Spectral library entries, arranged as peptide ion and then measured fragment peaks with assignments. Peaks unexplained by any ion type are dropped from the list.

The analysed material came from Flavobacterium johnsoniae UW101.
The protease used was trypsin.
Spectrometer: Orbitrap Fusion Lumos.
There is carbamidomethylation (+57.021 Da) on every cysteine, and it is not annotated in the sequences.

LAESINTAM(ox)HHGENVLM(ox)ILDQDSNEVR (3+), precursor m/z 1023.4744
157.132(0.365) <a2> | 173.127(0.074) <int(SI-28)> | 175.117(0.265) <y1>
183.111(0.060) <int(SI-18)> | 185.127(0.634) <b2> | 199.070(0.123) <int(ES-18)>
201.086(0.118) <int(AE)> | 201.122(0.048) <int(SI)> | 216.097(0.083) <int(NT)>
217.081(0.116) <int(ES)> | 233.130(0.074) <int(LM(ox)-28)> | 247.128(0.048) <int(HH-28)>
261.125(0.089) <int(LM(ox))> | 270.106(0.146) <int(AES-18)> | 274.186(0.357) <y2>
275.123(0.059) <int(HH)> | 288.118(0.114) <int(AES)> | 314.169(0.221) <b3>
374.210(0.062) <int(LM(ox)I)> | 383.191(0.284) <b4-18> | 401.201(0.209) <b4>
500.248(0.063) <y4-17> | 517.266(0.058) <y4> | 604.302(0.858) <y5>
719.325(0.306) <y6> | 761.337(0.231) <b14^2> | 810.870(0.159) <b15^2>
829.375(0.111) <y7-18> | 830.359(0.294) <y7-17> | 847.385(0.925) <y7>
867.420(0.070) <b16^2> | 940.930(0.076) <b17^2> | 945.389(0.146) <y8-17>
962.412(1.000) <y8> | 1057.475(0.077) <y9-18> | 1075.495(0.999) <y9>
1084.504(0.066) <b10> | 1157.555(0.091) <b11-64> | 1188.576(0.632) <y10>
1271.614(0.569) <y11-64> | 1335.615(0.157) <y11> | 1384.697(0.370) <y12-64>
1448.687(0.091) <y12> | 1457.667(0.073) <b14-64> | 1483.761(0.110) <y13-64>
1597.798(0.103) <y14-64> | 1783.865(0.167) <y16-64>
P(correct): 99%

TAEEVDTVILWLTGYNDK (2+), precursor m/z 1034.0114
159.091(0.157) <imm. W> | 173.091(0.681) <b2> | 183.112(0.106) <int(TV-18)>
199.180(0.049) <int(IL-28)> | 201.086(0.205) <int(AE)> | 201.122(0.123) <int(TV)>
215.102(0.048) <int(VD)> | 217.081(0.072) <int(DT)> | 221.091(0.093) <int(GY)>
227.174(0.056) <int(IL)> | 231.096(0.095) <int(EE-28)> | 241.081(0.222) <int(EE-18)>
259.091(0.454) <int(EE)> | 262.138(0.229) <y2> | 272.174(0.099) <int(LW-28)>
284.123(0.110) <b3-18> | 298.139(0.290) <int(VDT-18)> | 300.170(0.160) <int(LW)>
302.133(0.518) <b3> | 314.207(0.074) <int(TVI)> | 316.149(0.215) <int(VDT)>
322.138(0.105) <int(TGY)> | 330.127(0.206) <int(AEE)> | 340.148(0.078) <int(EEV-18)>
358.159(0.200) <int(EEV)> | 359.155(0.173) <y3-17> | 376.181(0.423) <y3>
393.138(0.065) <int(YND)> | 403.179(0.076) <a4> | 413.165(0.204) <b4-18>
413.254(0.138) <int(ILW)> | 415.215(0.048) <int(VDTV)> | 429.233(0.198) <int(DTVI)>
431.175(0.494) <b4> | 445.190(0.060) <int(EVDT)> | 473.184(0.057) <int(EEVD)>
502.248(0.076) <a5> | 512.232(0.089) <b5-18> | 521.233(0.048) <y4-18>
526.337(0.053) <int(ILWL)> | 530.243(0.174) <b5> | 539.244(0.280) <y4>
579.237(0.053) <y5-17> | 596.265(0.792) <y5> | 645.268(0.076) <b6>
679.302(0.115) <y6-18> | 680.283(0.063) <y6-17> | 697.312(1.000) <y6>
728.307(0.192) <b7-18> | 746.313(0.070) <b7> | 793.375(0.098) <y7-17>
810.394(0.610) <y7> | 827.376(0.141) <b8-18> | 940.459(0.075) <b9-18>
978.462(0.087) <y8-18> | 979.450(0.103) <y8-17> | 996.474(0.608) <y8>
1109.557(0.433) <y9> | 1222.638(0.371) <y10> | 1321.705(0.140) <y11>
1422.745(0.083) <y12> | 1537.782(0.136) <y13> | 1636.850(0.065) <y14>
1637.844(0.072) <y14+i>
P(correct): 99%

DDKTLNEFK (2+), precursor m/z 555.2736
120.080(0.227) <imm. F> | 129.101(1.000) <y1-18> | 130.085(0.169) <y1-17>
147.112(0.302) <y1> | 187.143(0.031) <int(TL-28)> | 197.128(0.014) <int(TL-18)>
203.065(0.064) <a2> | 215.138(0.043) <int(TL)> | 226.081(0.017) <int(NE-18)>
228.133(0.027) <int(LN)> | 231.060(0.052) <b2> | 244.092(0.087) <int(NE)>
244.128(0.086) <int(DK)> | 276.169(0.067) <y2-18> | 277.153(0.013) <y2-17>
294.180(0.541) <y2> | 311.170(0.013) <int(TLN-18)> | 327.165(0.014) <int(DKT-18)>
329.180(0.042) <int(TLN)> | 341.144(0.052) <b3-18> | 345.174(0.020) <int(DKT)>
357.175(0.055) <int(LNE)> | 359.154(0.068) <b3> | 391.159(0.058) <int(NEF)>
405.211(0.077) <y3-18> | 408.687(0.013) <b7^2> | 423.221(0.091) <y3>
431.242(0.032) <y7-18^2> | 431.736(0.074) <y7-17^2> | 440.248(0.195) <y7^2>
442.191(0.085) <b4-18> | 458.222(0.088) <int(TLNE)> | 460.201(0.095) <b4>
488.755(0.065) <y8-18^2> | 497.761(0.167) <y8^2> | 519.253(0.019) <y4-18>
520.237(0.045) <y4-17> | 537.264(0.277) <y4> | 546.269(0.070) <precursor-18^2>
546.766(0.083) <precursor-17^2> | 573.284(0.044) <b5> | 633.320(0.017) <y5-17>
650.346(0.365) <y5> | 670.300(0.035) <b6-17> | 687.325(0.036) <b6>
733.382(0.107) <y6-18> | 734.375(0.050) <y6-17> | 751.393(0.911) <y6>
798.355(0.044) <b7-18> | 799.346(0.055) <b7-17> | 816.366(0.077) <b7>
862.462(0.026) <y7-17> | 879.486(0.113) <y7> | 963.435(0.020) <b8>
994.515(0.019) <y8>
P(correct): 99%

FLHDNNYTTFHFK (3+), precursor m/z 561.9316
147.111(0.349) <y1> | 233.163(0.322) <a2> | 261.158(0.140) <b2>
294.179(0.513) <y2> | 398.217(0.293) <b3> | 431.237(0.742) <y3>
513.242(0.245) <b4> | 578.306(0.435) <y4> | 627.284(0.313) <b5>
679.352(0.882) <y5> | 712.315(0.144) <y11^2> | 713.329(0.182) <a6>
724.300(0.308) <b6-17> | 741.327(1.000) <b6> | 780.394(0.988) <y6>
904.388(0.163) <b7>
P(correct): 99%